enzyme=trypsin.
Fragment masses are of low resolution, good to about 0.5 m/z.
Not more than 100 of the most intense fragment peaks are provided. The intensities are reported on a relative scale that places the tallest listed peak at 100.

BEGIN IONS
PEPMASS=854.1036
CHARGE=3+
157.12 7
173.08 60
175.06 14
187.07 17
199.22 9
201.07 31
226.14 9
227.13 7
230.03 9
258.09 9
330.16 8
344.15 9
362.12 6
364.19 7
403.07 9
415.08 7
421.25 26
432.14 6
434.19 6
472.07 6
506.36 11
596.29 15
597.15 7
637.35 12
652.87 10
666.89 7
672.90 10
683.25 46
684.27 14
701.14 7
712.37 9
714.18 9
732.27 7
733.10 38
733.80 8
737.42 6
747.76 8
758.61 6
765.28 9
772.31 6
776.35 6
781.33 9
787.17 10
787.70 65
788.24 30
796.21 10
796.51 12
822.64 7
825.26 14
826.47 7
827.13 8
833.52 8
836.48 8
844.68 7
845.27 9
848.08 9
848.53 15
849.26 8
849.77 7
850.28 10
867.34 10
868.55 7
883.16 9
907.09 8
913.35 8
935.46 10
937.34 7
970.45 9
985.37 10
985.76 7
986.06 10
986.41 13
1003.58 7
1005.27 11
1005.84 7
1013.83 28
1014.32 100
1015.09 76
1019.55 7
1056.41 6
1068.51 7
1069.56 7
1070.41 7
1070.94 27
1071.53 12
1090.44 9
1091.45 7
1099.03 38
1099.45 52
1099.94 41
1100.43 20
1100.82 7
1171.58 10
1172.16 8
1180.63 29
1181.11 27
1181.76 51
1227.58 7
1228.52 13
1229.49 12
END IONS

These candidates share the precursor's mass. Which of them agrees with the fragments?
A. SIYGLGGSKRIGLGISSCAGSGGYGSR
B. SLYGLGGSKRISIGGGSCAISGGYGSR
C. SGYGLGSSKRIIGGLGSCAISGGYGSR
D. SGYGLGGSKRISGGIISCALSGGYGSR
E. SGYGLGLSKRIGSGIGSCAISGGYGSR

It's B: SLYGLGGSKRISIGGGSCAISGGYGSR. Matched ions (b and y): 16 for A, 24 for B, 13 for C, 12 for D and 17 for E.

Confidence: very strong, 99%
Peak identities:
* 1014.32 = y22(2+)
* 787.70 = y25(3+)
* 173.08 = a2
* 1099.45 = y24(2+)
* 683.25 = y7
* 733.10 = y24(3+)
* 201.07 = b2
* 1180.63 = y25(2+)
* 421.25 = b4
* 596.29 = y6
* 684.27 = y7 13C
* 175.06 = y1
* 825.26 = y26(3+)
* 1228.52 = y14
* 1229.49 = y14 13C
* 985.37 = y21(2+)
* 867.34 = y9
* 1171.58 = y13 or y25-18(2+)
* 403.07 = b4-18
* 883.16 = b19(2+)
* 970.45 = y10
* 913.35 = y19(2+)
* 666.89 = b13(2+)
* 1019.55 = b10
* 364.19 = b3
* 157.12 = y1-18
* 597.15 = y6 13C
* 434.19 = y9(2+)